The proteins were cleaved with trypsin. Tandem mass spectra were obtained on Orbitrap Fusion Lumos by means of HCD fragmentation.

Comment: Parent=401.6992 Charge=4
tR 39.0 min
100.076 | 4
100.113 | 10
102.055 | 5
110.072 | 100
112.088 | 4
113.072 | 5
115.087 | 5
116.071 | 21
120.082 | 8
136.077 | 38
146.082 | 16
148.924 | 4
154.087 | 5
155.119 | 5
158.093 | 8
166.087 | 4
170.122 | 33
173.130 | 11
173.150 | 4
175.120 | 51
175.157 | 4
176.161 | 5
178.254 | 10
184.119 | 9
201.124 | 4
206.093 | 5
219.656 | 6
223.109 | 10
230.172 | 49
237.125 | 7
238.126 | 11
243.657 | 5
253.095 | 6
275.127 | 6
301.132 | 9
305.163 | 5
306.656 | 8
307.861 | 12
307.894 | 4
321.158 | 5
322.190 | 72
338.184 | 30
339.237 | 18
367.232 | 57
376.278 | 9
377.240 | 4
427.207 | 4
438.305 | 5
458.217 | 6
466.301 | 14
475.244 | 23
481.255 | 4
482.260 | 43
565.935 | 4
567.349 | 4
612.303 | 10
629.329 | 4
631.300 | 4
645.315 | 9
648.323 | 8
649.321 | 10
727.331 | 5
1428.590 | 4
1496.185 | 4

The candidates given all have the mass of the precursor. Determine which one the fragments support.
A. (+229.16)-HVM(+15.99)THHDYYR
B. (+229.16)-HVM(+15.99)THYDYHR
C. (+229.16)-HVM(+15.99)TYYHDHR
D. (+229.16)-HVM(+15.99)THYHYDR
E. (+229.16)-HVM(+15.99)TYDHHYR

The answer is (+229.16)-HVM(+15.99)TYDHHYR, option E. Number of matched b and y ions: 5 for A, 6 for B, 6 for C, 4 for D and 10 for E.

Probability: 99%
Fragment ions: Imm-H = 110.072, Imm-R-NH3 = 112.088, Imm-Y = 136.077, y1-NH3 = 158.093, y1 = 175.120, b1^2 = 184.119, tag ion = 230.172, y3^2 = 238.126, int. DH = 253.095, int. HH = 275.127, int. HY = 301.132, y4^2 = 306.656, y2-NH3 = 321.158, y2 = 338.184, a1 = 339.237, b1 = 367.232, a2 = 438.305, y3-NH3 = 458.217, b2 = 466.301, y3 = 475.244, y4 = 612.303, y5 = 727.331